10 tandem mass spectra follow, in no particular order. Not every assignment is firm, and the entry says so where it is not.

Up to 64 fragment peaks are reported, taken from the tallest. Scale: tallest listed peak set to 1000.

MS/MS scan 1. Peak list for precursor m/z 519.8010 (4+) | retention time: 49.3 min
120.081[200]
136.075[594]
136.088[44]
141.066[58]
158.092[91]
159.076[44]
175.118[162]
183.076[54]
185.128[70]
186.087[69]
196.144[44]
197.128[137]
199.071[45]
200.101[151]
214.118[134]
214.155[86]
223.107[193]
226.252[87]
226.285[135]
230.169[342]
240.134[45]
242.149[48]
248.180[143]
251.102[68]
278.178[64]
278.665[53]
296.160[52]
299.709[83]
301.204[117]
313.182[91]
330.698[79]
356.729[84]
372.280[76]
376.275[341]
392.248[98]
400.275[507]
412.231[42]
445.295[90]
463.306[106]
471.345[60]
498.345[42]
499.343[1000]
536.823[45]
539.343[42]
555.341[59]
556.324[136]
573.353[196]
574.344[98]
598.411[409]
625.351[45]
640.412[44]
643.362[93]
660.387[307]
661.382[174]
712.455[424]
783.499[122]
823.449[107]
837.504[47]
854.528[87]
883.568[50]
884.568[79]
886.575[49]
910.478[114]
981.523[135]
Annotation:
  376.275 y1
  445.295 y2
  573.353 y3
  660.387 y4
  330.698 y4^2
  823.449 y5
  412.231 y5^2
  910.478 y6
  981.523 y7
  301.204 b1
  400.275 b2
  499.343 b3
  598.411 b4
  712.455 b5
  783.499 b6
  854.528 b7
  555.341 y3-H2O
  556.324 y3-NH3
  278.178 y3-H2O^2
  278.665 y3-NH3^2
  643.362 y4-NH3
  837.504 b7-NH3
  372.280 a2
  471.345 a3
  141.066 internal AS-H2O
  158.092 internal NA-CO
  159.076 internal AS
  185.128 internal LA
  186.087 internal NA
  200.101 internal AQ
  214.118 internal VN
  214.155 internal QL-CO
  223.107 internal SY-CO
  242.149 internal QL
  251.102 internal SY
  136.075 imm. Y
  230.169 whole tag
Assignment: [TMT6plex]-AVVVNAAQLASYSQS[Dehydrated]K[TMT6plex]
Reliability: moderate, 75%
Also possible: [TMT6plex]-AVVVNAAQLASYS[Dehydrated]QSK[TMT6plex] [very weak, 10%]
Too few site-determining ions to place the modification firmly.
Source protein: Mitochondrial 2-oxoglutarate/malate carrier protein (SLC25A11, Q02978)
Location: 191-206

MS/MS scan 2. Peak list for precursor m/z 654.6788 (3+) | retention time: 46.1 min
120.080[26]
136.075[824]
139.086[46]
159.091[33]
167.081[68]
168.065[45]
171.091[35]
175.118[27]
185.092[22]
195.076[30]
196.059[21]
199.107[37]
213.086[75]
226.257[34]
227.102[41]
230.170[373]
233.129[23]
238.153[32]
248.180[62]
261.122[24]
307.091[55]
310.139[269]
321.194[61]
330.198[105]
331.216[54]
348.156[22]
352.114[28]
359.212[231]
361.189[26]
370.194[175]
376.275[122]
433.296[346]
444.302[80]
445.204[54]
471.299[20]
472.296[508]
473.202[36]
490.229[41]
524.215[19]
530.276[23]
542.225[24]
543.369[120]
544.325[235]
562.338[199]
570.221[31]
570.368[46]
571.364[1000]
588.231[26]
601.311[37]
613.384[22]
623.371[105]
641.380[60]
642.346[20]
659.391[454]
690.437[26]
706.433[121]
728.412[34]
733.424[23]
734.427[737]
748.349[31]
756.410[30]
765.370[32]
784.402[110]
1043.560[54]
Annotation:
  376.275 y1
  433.296 y2
  562.338 y3
  659.391 y4
  330.198 y4^2
  756.410 y5
  359.212 b1
  472.296 b2
  571.364 b3
  734.427 b4
  1043.560 b7
  544.325 y3-H2O
  641.380 y4-H2O
  321.194 y4-H2O^2
  370.194 y5-NH3^2
  331.216 a1
  444.302 a2
  543.369 a3
  706.433 a4
  167.081 internal N[Ammonia-loss]P-CO
  185.092 internal PD-CO
  195.076 internal N[Ammonia-loss]P
  199.107 internal PE-CO
  213.086 internal PD
  227.102 internal PE
  233.129 internal YP-CO
  261.122 internal YP
  310.139 internal PPD
  473.202 internal YPPD
  570.221 internal PPDYN[Ammonia-loss]
  136.075 imm. Y
  230.170 whole tag
Assignment: [TMT6plex]-ELVYPPDYN[Ammonia-loss]PEGK[TMT6plex]
Reliability: moderate, 75%
Also possible: nothing close

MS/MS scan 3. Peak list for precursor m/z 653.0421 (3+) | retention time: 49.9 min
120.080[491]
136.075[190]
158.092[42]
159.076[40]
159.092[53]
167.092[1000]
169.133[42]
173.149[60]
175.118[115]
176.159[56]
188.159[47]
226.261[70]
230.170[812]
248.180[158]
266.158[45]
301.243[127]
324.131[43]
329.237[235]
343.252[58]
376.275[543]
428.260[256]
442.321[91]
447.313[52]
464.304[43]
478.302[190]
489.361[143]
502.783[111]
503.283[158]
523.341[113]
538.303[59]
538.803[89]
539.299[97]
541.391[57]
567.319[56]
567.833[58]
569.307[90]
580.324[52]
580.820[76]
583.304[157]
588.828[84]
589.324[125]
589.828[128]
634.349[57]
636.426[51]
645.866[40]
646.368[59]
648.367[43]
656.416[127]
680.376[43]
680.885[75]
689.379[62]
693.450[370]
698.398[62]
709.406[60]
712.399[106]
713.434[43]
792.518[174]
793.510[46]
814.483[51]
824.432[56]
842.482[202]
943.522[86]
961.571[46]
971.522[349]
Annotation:
  376.275 y1
  489.361 y2
  636.426 y3
  693.450 y4
  792.518 y5
  329.237 b1
  442.321 b2
  541.391 b3
  656.416 b4
  713.434 b5
  842.482 b6
  971.522 b7
  583.304 b8^2
  301.243 a1
  814.483 a6
  943.522 a7
  120.080 imm. F
  230.170 whole tag
Assignment: [TMT6plex]-VLVDGEEH[Carbamidomethyl]VGFLK[TMT6plex]
Reliability: strong, 90%
Also possible: nothing close
Share of listed intensity explained: 47%
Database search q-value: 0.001
Source protein: Endoplasmic reticulum membrane protein complex subunit 7 (EMC7, Q9NPA0)
Location: 67-79

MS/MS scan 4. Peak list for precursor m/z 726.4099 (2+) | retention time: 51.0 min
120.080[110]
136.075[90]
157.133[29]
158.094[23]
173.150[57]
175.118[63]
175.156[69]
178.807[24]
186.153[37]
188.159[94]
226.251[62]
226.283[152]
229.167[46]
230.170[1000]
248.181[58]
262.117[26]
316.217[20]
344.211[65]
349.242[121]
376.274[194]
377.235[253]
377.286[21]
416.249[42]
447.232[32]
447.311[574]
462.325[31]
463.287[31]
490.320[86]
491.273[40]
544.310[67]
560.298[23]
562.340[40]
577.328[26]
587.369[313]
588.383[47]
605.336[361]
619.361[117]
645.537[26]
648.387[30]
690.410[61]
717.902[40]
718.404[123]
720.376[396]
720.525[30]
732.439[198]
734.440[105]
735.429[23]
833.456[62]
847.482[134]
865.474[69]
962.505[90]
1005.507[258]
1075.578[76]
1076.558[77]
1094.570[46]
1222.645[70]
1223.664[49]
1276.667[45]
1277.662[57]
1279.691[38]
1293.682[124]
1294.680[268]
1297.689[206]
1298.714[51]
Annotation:
  376.274 y1
  447.311 y2
  562.340 y3
  619.361 y4
  732.439 y5
  847.482 y6
  962.505 y7
  1075.578 y8
  377.235 b1
  490.320 b2
  720.376 b4
  833.456 b5
  1005.507 b7
  1076.558 b8
  349.242 a1
  462.325 a2
  717.902 parent-NH3^2
  120.080 imm. F
  230.170 whole tag
Assignment: [TMT6plex]-FLDDLGN[Deamidated]AK[TMT6plex]
Reliability: very strong, 99%
Also possible: nothing close
Share of listed intensity explained: 54%
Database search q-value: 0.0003
Source protein: BAG family molecular chaperone regulator 2 (BAG2, O95816)
Location: 124-132

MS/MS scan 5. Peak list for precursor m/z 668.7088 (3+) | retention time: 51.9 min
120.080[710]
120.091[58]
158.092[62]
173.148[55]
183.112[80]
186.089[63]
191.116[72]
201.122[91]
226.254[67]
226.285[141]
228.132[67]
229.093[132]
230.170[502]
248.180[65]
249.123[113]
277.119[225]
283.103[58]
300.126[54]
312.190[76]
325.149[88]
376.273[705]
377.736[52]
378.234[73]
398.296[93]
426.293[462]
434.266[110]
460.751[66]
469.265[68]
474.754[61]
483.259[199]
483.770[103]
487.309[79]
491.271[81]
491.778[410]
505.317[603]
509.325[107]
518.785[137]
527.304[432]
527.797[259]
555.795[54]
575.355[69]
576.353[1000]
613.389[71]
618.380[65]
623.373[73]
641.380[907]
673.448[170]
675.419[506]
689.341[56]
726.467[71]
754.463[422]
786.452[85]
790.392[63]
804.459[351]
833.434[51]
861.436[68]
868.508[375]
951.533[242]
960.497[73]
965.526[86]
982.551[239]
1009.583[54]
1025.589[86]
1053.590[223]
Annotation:
  376.273 y1
  505.317 y2
  576.353 y3
  675.419 y4
  804.459 y5
  951.533 y6
  426.293 b2
  641.380 b4
  754.463 b5
  868.508 b6
  982.551 b7
  1053.590 b8
  487.309 y2-H2O
  786.452 y5-H2O
  509.325 b3-H2O
  623.373 b4-H2O
  965.526 b7-NH3
  398.296 a2
  613.389 a4
  726.467 a5
  1025.589 a8
  158.092 internal NA-CO
  183.112 internal VT-H2O
  186.089 internal NA
  201.122 internal VT
  228.132 internal NL
  229.093 internal NN
  249.123 internal FE-CO
  277.119 internal FE
  120.080 imm. F
  230.170 whole tag
Assignment: [TMT6plex]-PVTNLNNAFEVAEK[TMT6plex]
Reliability: very strong, 99%
Also possible: nothing close
Share of listed intensity explained: 72%
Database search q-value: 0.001
Source protein: Alpha-actinin-4 (ACTN4, O43707)
Location: 220-233

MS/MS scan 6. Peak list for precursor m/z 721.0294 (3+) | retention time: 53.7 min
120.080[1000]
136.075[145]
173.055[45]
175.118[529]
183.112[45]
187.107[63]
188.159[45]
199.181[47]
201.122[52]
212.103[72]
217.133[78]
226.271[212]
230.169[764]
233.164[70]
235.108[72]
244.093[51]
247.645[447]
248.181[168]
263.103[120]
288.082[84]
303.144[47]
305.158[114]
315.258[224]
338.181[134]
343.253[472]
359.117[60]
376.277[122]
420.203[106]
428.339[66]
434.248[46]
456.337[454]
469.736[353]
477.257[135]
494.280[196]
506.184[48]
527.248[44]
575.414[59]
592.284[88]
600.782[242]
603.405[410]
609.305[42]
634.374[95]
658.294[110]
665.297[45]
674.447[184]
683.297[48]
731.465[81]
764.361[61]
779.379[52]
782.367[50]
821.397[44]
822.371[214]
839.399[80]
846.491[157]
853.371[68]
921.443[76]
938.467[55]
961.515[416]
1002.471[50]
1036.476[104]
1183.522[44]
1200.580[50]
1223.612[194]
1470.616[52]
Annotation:
  175.118 y1
  494.280 y3
  247.645 y3^2
  609.305 y4
  305.158 y4^2
  839.399 y6
  420.203 y6^2
  938.467 y7
  469.736 y7^2
  527.248 y8^2
  600.782 y9^2
  658.294 y10^2
  853.371 y14^2
  343.253 b1
  456.337 b2
  603.405 b3
  674.447 b4
  731.465 b5
  846.491 b6
  961.515 b7
  1223.612 b9
  477.257 y3-NH3
  592.284 y4-NH3
  822.371 y6-NH3
  921.443 y7-NH3
  1036.476 y8-NH3
  1470.616 y12-NH3
  315.258 a1
  428.339 a2
  575.414 a3
  173.055 internal GD
  183.112 internal VT-H2O
  201.122 internal VT
  235.108 internal DF-CO
  244.093 internal AGD
  263.103 internal DF
  288.082 internal GDD
  359.117 internal AGDD
  120.080 imm. F
  136.075 imm. Y
  230.169 whole tag
Assignment: [TMT6plex]-LIFAGDDFDVTEDYRR
Reliability: very strong, 99%
Also possible: nothing close
Share of listed intensity explained: 83%
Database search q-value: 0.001
Source protein: Ribosome production factor 2 homolog (RPF2, Q9H7B2)
Location: 143-158

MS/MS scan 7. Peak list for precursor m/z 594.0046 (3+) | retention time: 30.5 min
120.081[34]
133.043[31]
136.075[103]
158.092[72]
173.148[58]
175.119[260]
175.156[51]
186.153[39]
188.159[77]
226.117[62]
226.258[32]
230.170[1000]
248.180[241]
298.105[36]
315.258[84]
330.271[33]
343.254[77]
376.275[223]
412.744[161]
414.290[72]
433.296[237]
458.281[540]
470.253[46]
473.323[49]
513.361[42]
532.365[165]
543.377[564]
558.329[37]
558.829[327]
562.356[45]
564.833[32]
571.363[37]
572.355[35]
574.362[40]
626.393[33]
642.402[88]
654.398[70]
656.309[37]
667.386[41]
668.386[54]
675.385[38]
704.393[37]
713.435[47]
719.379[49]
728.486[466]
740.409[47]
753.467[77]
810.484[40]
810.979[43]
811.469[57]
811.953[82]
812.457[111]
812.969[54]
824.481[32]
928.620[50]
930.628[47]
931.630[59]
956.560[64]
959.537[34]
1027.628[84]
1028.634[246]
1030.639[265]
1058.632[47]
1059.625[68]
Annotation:
  175.119 y1
  824.481 y4
  412.744 y4^2
  470.253 y5^2
  719.379 y10^2
  343.254 b1
  414.290 b2
  513.361 b3
  642.402 b4
  713.435 b5
  158.092 y1-NH3
  315.258 a1
  136.075 imm. Y
  230.170 whole tag
Assignment: [TMT6plex]-IAVEAQN[Deamidated]K[TMT6plex]YER
Reliability: very strong, 98%
Also possible: nothing close
Share of listed intensity explained: 29%
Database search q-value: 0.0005
Source protein: Nucleoprotein TPR (TPR, P12270)
Location: 1074-1084

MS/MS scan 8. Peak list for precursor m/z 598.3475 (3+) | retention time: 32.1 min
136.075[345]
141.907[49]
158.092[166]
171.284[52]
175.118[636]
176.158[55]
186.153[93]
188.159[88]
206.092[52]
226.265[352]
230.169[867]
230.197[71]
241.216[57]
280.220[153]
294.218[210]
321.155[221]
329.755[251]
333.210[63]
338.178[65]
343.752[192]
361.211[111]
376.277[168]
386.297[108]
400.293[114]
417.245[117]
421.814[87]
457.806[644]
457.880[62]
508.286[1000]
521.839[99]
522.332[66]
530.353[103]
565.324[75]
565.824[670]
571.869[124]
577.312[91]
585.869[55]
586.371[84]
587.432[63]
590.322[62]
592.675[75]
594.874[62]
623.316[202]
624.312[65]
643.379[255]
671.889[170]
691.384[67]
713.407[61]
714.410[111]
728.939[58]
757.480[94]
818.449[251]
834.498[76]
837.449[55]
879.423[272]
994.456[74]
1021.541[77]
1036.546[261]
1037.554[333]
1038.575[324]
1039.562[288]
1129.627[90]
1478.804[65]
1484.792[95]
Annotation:
  175.118 y1
  338.178 y2
  508.286 y4
  623.316 y5
  879.423 y7
  994.456 y8
  587.432 b1
  294.218 b1^2
  343.752 b2^2
  400.293 b3^2
  457.806 b4^2
  521.839 b5^2
  585.869 b6^2
  643.379 b7^2
  671.889 b8^2
  158.092 y1-NH3
  321.155 y2-NH3
  592.675 parent-NH3^3
  136.075 imm. Y
  230.169 whole tag
Assignment: [TMT6plex]-K[TMT6plex]VIDQQN[Deamidated]GLYR
Reliability: very strong, 99%
Also possible: nothing close
Share of listed intensity explained: 50%
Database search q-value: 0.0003
Source protein: Replication protein A 70 kDa DNA-binding subunit (RPA1, P27694)
Location: 489-499

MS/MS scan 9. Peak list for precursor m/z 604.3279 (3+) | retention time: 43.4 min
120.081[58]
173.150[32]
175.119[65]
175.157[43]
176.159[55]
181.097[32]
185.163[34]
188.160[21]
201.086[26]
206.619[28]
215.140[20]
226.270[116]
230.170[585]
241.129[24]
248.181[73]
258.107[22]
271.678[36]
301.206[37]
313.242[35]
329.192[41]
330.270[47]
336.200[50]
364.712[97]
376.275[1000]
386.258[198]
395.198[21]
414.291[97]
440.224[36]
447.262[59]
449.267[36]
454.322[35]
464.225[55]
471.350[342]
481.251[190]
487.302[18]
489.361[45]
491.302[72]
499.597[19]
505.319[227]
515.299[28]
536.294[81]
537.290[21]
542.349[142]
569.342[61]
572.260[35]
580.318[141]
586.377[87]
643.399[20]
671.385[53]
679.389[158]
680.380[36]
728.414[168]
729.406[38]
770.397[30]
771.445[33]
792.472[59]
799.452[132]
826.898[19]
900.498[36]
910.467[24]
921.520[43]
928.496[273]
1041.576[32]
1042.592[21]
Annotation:
  175.119 y1
  329.192 y3
  206.619 y4^2
  572.260 y5
  770.397 y7
  301.206 b1
  414.291 b2
  542.349 b3
  671.385 b4
  728.414 b5
  799.452 b6
  928.496 b7
  1041.576 b8
  643.399 a4
  900.498 a7
  258.107 internal EGA
  230.170 whole tag
Assignment: [TMT6plex]-ALQEGAEIVVC[Carbamidomethyl]T[Dehydrated]PGR
Reliability: strong, 90%
Also possible: nothing close
Share of listed intensity explained: 31%
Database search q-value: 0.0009
Source protein: ATP-dependent RNA helicase DDX42 (DDX42, Q86XP3)
Location: 372-386

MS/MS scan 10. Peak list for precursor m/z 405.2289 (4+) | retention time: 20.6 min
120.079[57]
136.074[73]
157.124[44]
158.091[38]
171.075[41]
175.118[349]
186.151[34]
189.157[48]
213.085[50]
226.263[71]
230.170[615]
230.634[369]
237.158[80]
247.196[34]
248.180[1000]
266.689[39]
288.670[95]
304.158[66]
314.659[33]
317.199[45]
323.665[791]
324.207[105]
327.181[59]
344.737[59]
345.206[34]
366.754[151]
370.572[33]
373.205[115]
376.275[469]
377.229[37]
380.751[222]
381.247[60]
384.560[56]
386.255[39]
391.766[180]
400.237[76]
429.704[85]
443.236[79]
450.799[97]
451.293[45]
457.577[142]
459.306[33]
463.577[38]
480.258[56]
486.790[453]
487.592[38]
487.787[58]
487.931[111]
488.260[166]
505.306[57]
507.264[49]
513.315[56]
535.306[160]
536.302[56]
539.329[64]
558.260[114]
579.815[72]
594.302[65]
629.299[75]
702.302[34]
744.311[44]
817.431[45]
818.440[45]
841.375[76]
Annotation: none made
Assignment: none found

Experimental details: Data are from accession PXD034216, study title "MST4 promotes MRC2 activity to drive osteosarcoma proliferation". Species: Homo sapiens. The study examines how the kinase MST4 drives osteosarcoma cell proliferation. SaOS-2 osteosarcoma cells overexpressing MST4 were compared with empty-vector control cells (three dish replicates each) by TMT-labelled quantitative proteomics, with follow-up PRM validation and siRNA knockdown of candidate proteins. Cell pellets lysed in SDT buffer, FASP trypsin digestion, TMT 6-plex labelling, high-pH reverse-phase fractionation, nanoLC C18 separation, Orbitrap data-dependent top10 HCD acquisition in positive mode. Recorded for this sample: strain: SaOS-2; material: osteosarcoma cells; tmt mix: MST4 overexpression and empty vector control, three replicates each. The sample was digested using trypsin. Fragmentation: HCD; instrument: Orbitrap Fusion.